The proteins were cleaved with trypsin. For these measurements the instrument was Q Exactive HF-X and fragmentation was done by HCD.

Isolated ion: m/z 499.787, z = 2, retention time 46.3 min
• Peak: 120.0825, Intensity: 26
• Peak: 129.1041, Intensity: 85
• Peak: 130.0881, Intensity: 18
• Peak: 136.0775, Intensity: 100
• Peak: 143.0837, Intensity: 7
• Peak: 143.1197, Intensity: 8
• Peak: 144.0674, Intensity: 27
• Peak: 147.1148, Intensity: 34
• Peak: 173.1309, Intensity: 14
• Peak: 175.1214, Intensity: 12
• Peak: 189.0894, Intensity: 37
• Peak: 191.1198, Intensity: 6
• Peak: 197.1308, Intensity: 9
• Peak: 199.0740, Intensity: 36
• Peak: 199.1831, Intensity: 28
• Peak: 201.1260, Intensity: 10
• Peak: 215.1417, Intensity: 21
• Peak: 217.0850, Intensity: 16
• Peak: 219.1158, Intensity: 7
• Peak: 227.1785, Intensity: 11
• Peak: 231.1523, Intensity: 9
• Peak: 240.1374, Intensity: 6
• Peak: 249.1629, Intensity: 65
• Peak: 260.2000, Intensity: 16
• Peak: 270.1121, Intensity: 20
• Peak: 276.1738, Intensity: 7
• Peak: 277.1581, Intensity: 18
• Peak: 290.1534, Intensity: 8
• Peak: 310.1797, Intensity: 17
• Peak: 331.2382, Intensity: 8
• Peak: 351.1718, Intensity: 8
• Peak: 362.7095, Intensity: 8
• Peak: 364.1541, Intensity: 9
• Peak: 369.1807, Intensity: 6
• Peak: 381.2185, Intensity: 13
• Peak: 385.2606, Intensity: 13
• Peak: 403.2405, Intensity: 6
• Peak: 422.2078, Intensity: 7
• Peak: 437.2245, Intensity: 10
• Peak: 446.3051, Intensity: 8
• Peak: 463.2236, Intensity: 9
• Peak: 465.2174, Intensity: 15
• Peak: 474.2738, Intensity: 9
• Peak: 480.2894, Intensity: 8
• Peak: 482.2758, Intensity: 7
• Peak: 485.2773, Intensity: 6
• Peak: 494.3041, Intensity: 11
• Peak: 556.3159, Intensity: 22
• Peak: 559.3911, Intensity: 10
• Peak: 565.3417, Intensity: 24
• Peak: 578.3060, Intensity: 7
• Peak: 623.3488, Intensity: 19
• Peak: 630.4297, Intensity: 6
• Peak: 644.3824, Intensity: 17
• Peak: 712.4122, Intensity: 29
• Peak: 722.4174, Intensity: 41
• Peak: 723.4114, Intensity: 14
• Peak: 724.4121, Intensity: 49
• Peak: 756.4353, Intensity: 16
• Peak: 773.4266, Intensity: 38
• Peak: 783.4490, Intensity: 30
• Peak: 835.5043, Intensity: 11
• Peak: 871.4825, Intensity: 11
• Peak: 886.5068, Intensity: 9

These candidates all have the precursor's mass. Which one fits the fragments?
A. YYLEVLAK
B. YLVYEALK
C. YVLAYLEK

It's B: YLVYEALK. b and y ions matched to peaks: 3 for A, 7 for B and 4 for C.

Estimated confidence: 99%
Peak labels: 147.1148 = y(1) | 260.2000 = y(2) | 331.2382 = y(3) | 623.3488 = y(5) | 722.4174 = y(6) | 835.5043 = y(7) | 277.1581 = b(2) | 129.1041 = y(1)-H2O | 130.0881 = y(1)-NH3 | 249.1629 = a(2) | 364.1541 = internal YEA | 463.2236 = internal VYEA | 136.0775 = Imm-Y
Apparently also in the isolation window: DTAFALAYK/2 at m/z 500.27, with 217.0850 = b(2) | 310.1797 = y(2) | 381.2185 = y(3) | 494.3041 = y(4) | 565.3417 = y(5) | 712.4122 = y(6) | 783.4490 = y(7)